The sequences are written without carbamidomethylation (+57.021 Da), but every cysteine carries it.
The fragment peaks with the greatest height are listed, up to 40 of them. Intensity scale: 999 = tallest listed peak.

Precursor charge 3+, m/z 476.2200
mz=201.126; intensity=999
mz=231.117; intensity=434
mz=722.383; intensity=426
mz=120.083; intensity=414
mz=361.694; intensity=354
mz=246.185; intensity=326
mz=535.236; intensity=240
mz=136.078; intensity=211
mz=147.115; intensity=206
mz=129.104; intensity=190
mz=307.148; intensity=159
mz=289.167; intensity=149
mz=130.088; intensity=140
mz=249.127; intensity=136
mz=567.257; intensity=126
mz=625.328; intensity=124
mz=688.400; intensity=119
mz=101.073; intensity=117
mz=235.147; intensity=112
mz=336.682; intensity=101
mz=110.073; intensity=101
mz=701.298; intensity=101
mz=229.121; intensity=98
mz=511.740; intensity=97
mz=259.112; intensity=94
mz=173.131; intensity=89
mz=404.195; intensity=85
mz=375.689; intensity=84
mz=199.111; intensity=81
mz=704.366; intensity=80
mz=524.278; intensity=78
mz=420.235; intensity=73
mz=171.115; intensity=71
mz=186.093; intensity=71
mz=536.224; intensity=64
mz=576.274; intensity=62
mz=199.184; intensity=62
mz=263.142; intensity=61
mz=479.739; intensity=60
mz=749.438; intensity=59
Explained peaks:
  101.073 immonium Q
  110.073 immonium H
  120.083 immonium F
  129.104 y1-H2O
  130.088 y1-NH3
  147.115 y1
  249.127 a2
  259.112 b2-H2O
  307.148 y2
  420.235 y3
  479.739 y8-CH4SO(2+)
  511.740 y8(2+)
  567.257 y9-NH3(2+)
  704.366 y5
Best candidate: EFQGNM[+15.9949]FHLCK (99%)
Intensity explained: 30% | Bond coverage: 5 of 10 | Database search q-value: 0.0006 | Source protein: Glycosyl transferase family 1 domain-containing protein (CNY62_04685, A0A1D2LXV5) | Location: 43-53 | Protein's organism: Brochothrix thermosphacta | Observed mass: 1425.638 Da | Residues the ladder does not order: E1-Q3, G4-M6, F7-H8

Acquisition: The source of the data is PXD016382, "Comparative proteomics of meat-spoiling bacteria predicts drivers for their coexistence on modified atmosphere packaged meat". Experimental condition: material: bacterial cells; medium: meat simulation medium; time: exponential growth phase. Protease used: trypsin. Fragmentation by HCD; spectra measured on Q Exactive HF-X.